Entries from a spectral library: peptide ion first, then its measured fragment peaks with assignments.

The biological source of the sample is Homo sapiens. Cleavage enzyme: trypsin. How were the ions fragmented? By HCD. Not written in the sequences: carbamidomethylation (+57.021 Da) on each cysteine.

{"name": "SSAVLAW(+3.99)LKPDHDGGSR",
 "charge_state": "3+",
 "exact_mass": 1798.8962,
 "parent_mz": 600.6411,
 "ms2": [[102.056, 5.6], [110.072, 5.5, "imm(H)"], [120.081, 5.6], [129.066, 6.7], [129.103, 28.9], [143.118, 10.2, "internal-AV-CO"], [147.077, 15.6, "a(2)"], [147.114, 4.2], [157.061, 17.0, "b(2)-H2O"], [157.134, 5.3, "internal-LA-CO"], [163.087, 5.9], [171.113, 10.2, "internal-AV"], [173.129, 4.0], [174.056, 4.3], [175.072, 13.6, "b(2)"], [175.118, 8.3, "y(1)"], [183.076, 5.0], [185.128, 12.8, "internal-LA"], [185.164, 5.9, "internal-VL-CO"], [201.124, 3.5], [213.159, 6.2, "internal-VL"], [228.098, 54.0, "b(3)-H2O"], [240.135, 5.5, "internal-SAV-H2O"], [242.187, 7.8, "internal-LK"], [246.109, 41.8, "b(3)"], [258.145, 9.1, "internal-SAV"], [262.119, 16.5, "internal-AW(+3.99)"], [276.170, 4.8, "internal-W(+3.99)L-CO"], [284.196, 8.2, "internal-AVL"], [304.166, 4.8, "internal-W(+3.99)L"], [314.645, 5.8, "y(6)++"], [317.183, 14.2, "a(4)"], [327.167, 4.2, "b(4)-H2O"], [345.177, 19.7, "b(4)"], [375.204, 21.0, "internal-LAW(+3.99)"], [376.195, 24.4, "y(4)"], [420.684, 16.7, "y(8)++"], [458.262, 4.0, "b(5)"], [484.732, 20.8, "y(9)++"], [485.916, 4.7], [488.287, 4.7, "internal-LAW(+3.99)L"], [491.223, 6.6, "y(5)"], [517.297, 3.6], [518.939, 5.6, "y(14)+++"], [541.274, 8.8, "y(10)++"], [582.368, 4.9], [583.357, 4.8], [627.797, 15.5, "y(11)-NH3++"], [628.284, 27.2, "y(6)"], [636.311, 15.7, "y(11)++"], [645.357, 4.0], [662.829, 3.9, "y(12)-H2O++"], [671.829, 47.0, "y(12)++"], [719.368, 5.2, "b(7)"], [728.371, 61.6, "y(13)++"], [758.449, 6.2], [777.905, 19.8, "y(14)++"], [813.423, 17.9, "y(15)++"], [822.355, 3.6, "y(8)-H2O"], [829.478, 14.2], [840.361, 100.0, "y(8)"], [856.936, 3.5, "y(16)++"], [968.453, 21.2, "y(9)"], [1081.545, 10.0, "y(10)"]]}
Confidence: 90%

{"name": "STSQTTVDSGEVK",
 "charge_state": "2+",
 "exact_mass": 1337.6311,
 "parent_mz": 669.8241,
 "ms2": [[101.071, 6.6, "imm(Q)"], [105.067, 8.9], [116.071, 14.2], [129.102, 6.3, "y(1)-H2O"], [130.086, 4.5, "y(1)-NH3"], [143.082, 14.7], [147.113, 14.2, "y(1)"], [161.092, 27.4, "a(2)"], [171.077, 17.4, "b(2)-H2O"], [175.119, 5.3], [181.060, 4.9], [189.087, 44.1, "b(2)"], [198.087, 3.5, "internal-SQ-H2O"], [199.071, 5.0], [204.766, 4.6], [216.098, 34.4, "internal-SQ"], [230.113, 4.6, "internal-QT"], [240.098, 4.3], [244.166, 5.6], [246.181, 16.5, "y(2)"], [258.109, 19.4, "b(3)-H2O"], [275.134, 9.3], [288.203, 4.7], [293.146, 7.3], [299.135, 6.9, "internal-TSQ-H2O"], [302.019, 3.6], [317.145, 9.5, "internal-TSQ"], [368.157, 4.7], [386.167, 8.1, "b(4)-H2O"], [389.131, 4.7, "internal-DSGE"], [400.182, 5.8], [404.180, 4.5, "b(4)"], [410.177, 3.8], [432.247, 7.5, "y(4)"], [452.178, 4.2], [469.205, 3.9], [486.230, 4.5], [487.215, 3.7, "b(5)-H2O"], [488.203, 6.1, "b(5)-NH3"], [505.227, 5.8, "b(5)"], [519.279, 32.0, "y(5)"], [523.263, 13.9, "y(10)-H2O++"], [557.772, 9.6], [558.268, 12.0], [566.779, 24.3, "y(11)-H2O++"], [605.363, 4.0], [625.301, 4.1], [634.305, 50.3, "y(6)"], [643.298, 5.8], [651.332, 5.3], [651.811, 6.2], [652.311, 10.3], [660.818, 6.5, "p-H2O++"], [733.373, 34.3, "y(7)"], [816.408, 3.6, "y(8)-H2O"], [834.421, 72.5, "y(8)"], [899.438, 4.4], [917.457, 8.9, "y(9)-H2O"], [928.469, 4.9], [935.468, 100.0, "y(9)"], [1046.498, 11.8, "y(10)-NH3"], [1063.529, 12.8, "y(10)"], [1133.528, 5.0, "y(11)-NH3"], [1150.555, 30.8, "y(11)"]]}
Confidence: 99%

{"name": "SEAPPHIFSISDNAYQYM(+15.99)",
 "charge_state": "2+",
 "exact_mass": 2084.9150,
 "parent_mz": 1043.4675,
 "ms2": [[101.072, 5.2, "imm(Q)"], [110.072, 11.5, "imm(H)"], [115.948, 8.0], [120.283, 4.9], [126.365, 5.7], [136.076, 20.8, "imm(Y)"], [152.918, 4.4], [160.631, 5.4], [166.053, 60.7, "y(1)"], [181.097, 4.9], [204.122, 12.1], [204.144, 7.6], [204.840, 4.8], [214.349, 4.5], [265.117, 5.7, "y(2)-CH4SO"], [266.124, 14.5], [277.151, 5.1], [292.130, 16.9, "internal-YQ"], [302.007, 7.5], [302.041, 5.5], [325.819, 4.5], [329.117, 100.0, "y(2)"], [355.718, 4.8], [377.146, 5.9], [380.140, 5.3], [439.167, 25.5, "y(3)-H2O"], [440.150, 18.3, "y(3)-NH3"], [457.174, 16.3, "y(3)"], [585.199, 6.8], [590.299, 5.0], [619.282, 5.6, "b(6)"], [619.838, 5.8], [620.239, 9.8, "y(4)"], [627.752, 6.8], [698.338, 7.1, "b(13)++"], [732.374, 23.0, "b(7)"], [733.848, 19.7, "b(14)++"], [792.872, 5.4], [879.426, 17.1, "b(8)"], [891.901, 5.6], [914.488, 7.9], [960.945, 7.6, "b(17)++"], [1034.478, 5.2, "p-H2O++"], [1061.526, 9.8, "b(10)-H2O"], [1079.544, 17.0, "b(10)"], [1179.586, 5.4], [1281.610, 8.2, "b(12)"], [1342.643, 7.2], [1395.648, 10.4, "b(13)"], [1438.698, 6.1, "a(14)"], [1466.715, 22.0, "b(14)"], [1467.673, 12.4, "y(12)"], [1470.698, 7.3], [1629.751, 28.9, "b(15)"], [1757.830, 22.1, "b(16)"]]}
Confidence: 99%

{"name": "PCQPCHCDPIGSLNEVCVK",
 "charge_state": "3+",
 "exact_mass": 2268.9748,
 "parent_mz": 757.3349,
 "ms2": [[101.072, 6.4, "imm(Q)"], [110.072, 9.1, "imm(H)"], [115.087, 7.8], [116.071, 5.3], [129.103, 6.8, "y(1)-H2O"], [130.087, 5.1, "y(1)-NH3"], [133.044, 6.6, "imm(C(cam))"], [147.113, 9.8, "y(1)"], [183.150, 19.2, "internal-PI-CO"], [211.144, 4.8, "internal-PI"], [230.096, 18.8, "a(2)"], [246.182, 7.2, "y(2)"], [258.091, 37.2, "b(2)"], [260.108, 3.6, "internal-VC"], [275.116, 4.1], [289.096, 5.0, "internal-CQ"], [295.140, 12.0], [376.651, 4.3], [386.149, 28.1, "b(3)"], [390.651, 6.1, "b(6)++"], [406.212, 23.4, "y(3)"], [413.124, 5.5, "internal-HCD"], [456.668, 7.1], [459.671, 4.3], [470.665, 9.6, "b(7)++"], [473.671, 5.9], [482.673, 5.7], [505.177, 8.4], [505.281, 12.9, "y(4)"], [519.173, 4.9, "b(8)-H2O++"], [519.668, 6.7, "b(8)-NH3++"], [528.179, 100.0, "b(8)++"], [576.704, 12.3, "b(9)++"], [608.324, 15.4, "y(11)++"], [619.250, 22.2], [633.248, 9.9, "b(10)++"], [634.333, 6.5, "y(5)"], [643.233, 5.5, "b(5)"], [661.760, 4.1, "b(11)++"], [670.208, 24.1, "internal-PCHCD"], [696.268, 6.7, "b(12)-H2O++"], [705.268, 4.3, "b(12)++"], [748.367, 22.9, "y(6)"], [780.282, 9.1, "b(6)"], [781.240, 9.7], [814.381, 5.2, "y(14)++"], [861.455, 8.8, "y(7)"], [880.339, 4.9], [883.360, 6.7, "b(15)++"], [940.310, 4.0], [942.927, 22.7, "y(16)++"], [948.486, 12.3, "y(8)"], [958.294, 6.6], [997.953, 6.6, "y(17)-H2O++"], [998.443, 17.4, "y(17)-NH3++"], [1005.505, 78.8, "y(9)"], [1037.337, 3.8, "b(8)-H2O"], [1055.349, 28.2, "b(8)"], [1086.972, 8.9, "y(18)++"], [1118.592, 8.2, "y(10)"], [1215.642, 40.1, "y(11)"], [1265.491, 3.6, "b(10)"], [1330.672, 6.8, "y(12)"], [1490.678, 3.6]]}
Confidence: 99%